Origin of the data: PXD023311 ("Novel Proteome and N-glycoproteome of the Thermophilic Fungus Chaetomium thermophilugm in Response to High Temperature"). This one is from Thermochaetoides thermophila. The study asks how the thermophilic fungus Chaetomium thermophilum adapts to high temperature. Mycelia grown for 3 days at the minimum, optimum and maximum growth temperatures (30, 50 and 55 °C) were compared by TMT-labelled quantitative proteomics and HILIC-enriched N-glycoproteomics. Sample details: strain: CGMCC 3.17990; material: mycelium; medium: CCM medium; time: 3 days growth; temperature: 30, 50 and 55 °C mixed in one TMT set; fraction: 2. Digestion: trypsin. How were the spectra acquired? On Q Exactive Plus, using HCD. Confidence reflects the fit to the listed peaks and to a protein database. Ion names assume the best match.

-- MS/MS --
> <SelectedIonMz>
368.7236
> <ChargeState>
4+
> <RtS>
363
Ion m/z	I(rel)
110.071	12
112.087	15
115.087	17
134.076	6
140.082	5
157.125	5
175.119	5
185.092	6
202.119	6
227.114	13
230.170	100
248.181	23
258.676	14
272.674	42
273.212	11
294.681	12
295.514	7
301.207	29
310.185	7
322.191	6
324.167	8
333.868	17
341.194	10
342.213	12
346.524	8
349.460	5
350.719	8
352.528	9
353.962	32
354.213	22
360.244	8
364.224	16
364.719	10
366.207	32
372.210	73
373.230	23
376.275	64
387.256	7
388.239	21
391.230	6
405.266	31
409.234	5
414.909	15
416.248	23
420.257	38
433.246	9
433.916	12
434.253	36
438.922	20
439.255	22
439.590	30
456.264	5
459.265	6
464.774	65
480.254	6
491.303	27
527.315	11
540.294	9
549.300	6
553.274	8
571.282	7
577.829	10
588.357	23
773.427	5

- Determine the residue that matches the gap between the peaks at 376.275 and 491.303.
  Delta = 115.028; match: aspartate (D) (residue mass 115.027).

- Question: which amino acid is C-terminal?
  Lysine, K.

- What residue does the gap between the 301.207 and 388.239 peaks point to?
  The two peaks differ by 87.032; this matches serine (S), residue mass 87.032.

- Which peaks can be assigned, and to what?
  {"y(1)": 376.28, "y(2)": 491.30, "y(3)": 588.36, "y(3)^2": 294.68, "y(5)^2": 416.25, "y(6)^2": 464.77, "y(6)^3": 310.19, "y(8)^3": 391.23, "b(1)": 301.21, "b(2)": 388.24, "b(3)^2": 272.67, "b(5)^2": 364.72, "b(6)^3": 295.51, "b(8)^3": 366.21, "y(6)-NH3^2": 456.26, "y(8)-NH3^2": 577.83, "b(3)-NH3": 527.32, "b(6)-NH3^2": 434.25, "b(8)-NH3^2": 540.29, "a(1)": 273.21, "a(2)": 360.24, "parent-H2O^4": 364.22, "PS internal": 185.09, "SRP internal": 341.19, "PSRPD internal": 553.27, "imm R-NH3": 112.09, "cleaved tag": 230.17}

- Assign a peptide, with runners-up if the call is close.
  1. (+229.16)-ASRPSRPDK(+229.16), 0.99

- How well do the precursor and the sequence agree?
  The calculated value is m/z 368.7241, and the resulting error is -1.3 ppm.